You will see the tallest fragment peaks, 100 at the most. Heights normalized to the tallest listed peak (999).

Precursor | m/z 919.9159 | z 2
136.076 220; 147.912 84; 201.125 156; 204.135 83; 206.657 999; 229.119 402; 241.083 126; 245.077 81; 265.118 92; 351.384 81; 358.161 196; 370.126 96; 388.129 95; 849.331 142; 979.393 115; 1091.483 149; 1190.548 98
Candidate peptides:
1. LDEYQVLEEEEEEGK - 0.90
Modifications: none
Calculated monoisotopic mass: 1837.8105 Da
Precursor error: +3.6 ppm
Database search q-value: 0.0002
Interpreted peaks: b2 229.119 | immonium Y 136.076 | b3 358.161 | a2 201.125 | y9 1091.483 | y10 1190.548 | y2 204.135 | DE internal 245.077

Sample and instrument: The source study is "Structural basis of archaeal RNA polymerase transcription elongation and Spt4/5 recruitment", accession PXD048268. Sample source (organism): Pyrococcus furiosus. The sample: material: His-tag affinity eluate from cell lysate; genotype: His-tagged rpoD (RNA polymerase subunit D); treatment: pulldown bait: His-tagged RNA polymerase; time: 12 hours growth; medium: half-strength SME with yeast extract, peptone, pyruvate; setting: 95 °C, anaerobic. The digesting enzyme was trypsin. Acquisition was done on Q Exactive HF.